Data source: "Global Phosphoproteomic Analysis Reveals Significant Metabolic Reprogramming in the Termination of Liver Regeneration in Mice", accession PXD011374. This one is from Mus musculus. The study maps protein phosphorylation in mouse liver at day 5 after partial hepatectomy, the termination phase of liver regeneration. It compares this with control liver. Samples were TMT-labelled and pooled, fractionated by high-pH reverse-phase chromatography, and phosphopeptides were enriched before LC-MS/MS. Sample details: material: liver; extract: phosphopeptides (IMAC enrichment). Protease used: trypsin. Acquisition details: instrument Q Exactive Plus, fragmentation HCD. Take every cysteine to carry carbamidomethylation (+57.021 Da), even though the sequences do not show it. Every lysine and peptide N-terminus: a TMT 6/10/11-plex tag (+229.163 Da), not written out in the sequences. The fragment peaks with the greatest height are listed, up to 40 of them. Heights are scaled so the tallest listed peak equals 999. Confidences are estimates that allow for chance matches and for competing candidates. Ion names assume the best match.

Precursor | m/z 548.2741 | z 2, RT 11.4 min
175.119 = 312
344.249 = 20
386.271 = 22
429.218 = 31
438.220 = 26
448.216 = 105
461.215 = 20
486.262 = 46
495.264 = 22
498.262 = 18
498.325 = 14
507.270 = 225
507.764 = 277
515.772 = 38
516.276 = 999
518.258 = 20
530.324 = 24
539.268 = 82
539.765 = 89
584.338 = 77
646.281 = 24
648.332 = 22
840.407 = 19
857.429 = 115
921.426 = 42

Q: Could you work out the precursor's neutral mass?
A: Neutral mass = 2 × (m/z − 1.00728) = 1094.534 Da.

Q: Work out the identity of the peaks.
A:
175.119,y1
448.216,y4
386.271,b1
648.332,b3
921.426,b6
461.215,b6(2+)
646.281,y6-CH4SO
516.276,b2-NH3
584.338,b3-CH4SO
857.429,b6-CH4SO
539.268,precursor-H2O(2+)
539.765,precursor-NH3(2+)

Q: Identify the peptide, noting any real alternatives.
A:
  RM[Oxidation]DASDR - 85%
  something else - 15%

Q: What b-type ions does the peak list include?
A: b1, b3 and b6.

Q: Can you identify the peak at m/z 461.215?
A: m/z 461.215 is b6(2+): the first 6 residues (RMDASD), charge 2+.

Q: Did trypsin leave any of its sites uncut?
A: The missed-cleavage count is 1, with no cut after R1.

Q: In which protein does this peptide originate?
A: Aldehyde dehydrogenase, mitochondrial (Aldh2, P47738), residues 97 to 103.